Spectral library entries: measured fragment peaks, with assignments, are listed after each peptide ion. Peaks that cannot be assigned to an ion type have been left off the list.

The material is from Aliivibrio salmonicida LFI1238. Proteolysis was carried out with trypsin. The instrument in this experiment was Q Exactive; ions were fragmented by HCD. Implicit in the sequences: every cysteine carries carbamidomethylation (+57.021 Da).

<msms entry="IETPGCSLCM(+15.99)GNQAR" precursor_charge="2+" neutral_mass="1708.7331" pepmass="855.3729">
<masses>133.043 155.081 158.092 171.113 175.119 181.097 199.108 213.087 215.139 218.059 225.122 230.059 231.098 238.118 243.134 246.156 248.070 256.128 305.091 315.112 326.171 344.181 361.154 374.215 402.144 416.160 488.259 515.228 545.279 606.747 628.315 635.260 651.787 674.779 683.785 692.312 702.310 702.813 725.305 725.801 734.308 788.347 852.344 901.425 965.425 988.462 1052.462 1148.491 1205.518 1212.485 1269.514 1302.568 1366.565</masses>
<heights>68 74 12 80 170 31 81 60 324 16 14 16 48 118 807 141 15 56 13 308 24 142 30 92 84 28 29 58 242 99 142 26 509 61 999 175 136 153 72 105 245 301 271 106 151 190 240 63 166 99 157 243 227</heights>
<ann>"Imm-C(cam)" "internal PG" "y1-NH3+" "internal TP-CO" "y1+" "internal TP-H2O" "internal TP" "internal ET-H2O" "a2+" "internal GC" "b2-H2O+" "internal CS-H2O" "internal ET" "internal TPG-H2O" "b2+" "y2+" "internal CS" "internal TPG" "internal GCS" "internal PGC" "b3-H2O+" "b3+" "internal CSL" "y3+" "internal PGCS" "internal TPGC" "y4+" "internal PGCSL" "y5+" "y10++" "y6-CH4SO+" "y11++" "y12-CH4SO++" "y12-H2O++" "y12++" "y6+" "y13-CH4SO++" "y13-CH4SO++ M+1" "y13-H2O++" "y13-NH3++" "y13++" "y7-CH4SO+" "y7+" "y8-CH4SO+" "y8+" "y9-CH4SO+" "y9+" "y10-CH4SO+" "y11-CH4SO+" "y10+" "y11+" "y12-CH4SO+" "y12+"</ann>
</msms>
Reliability: very strong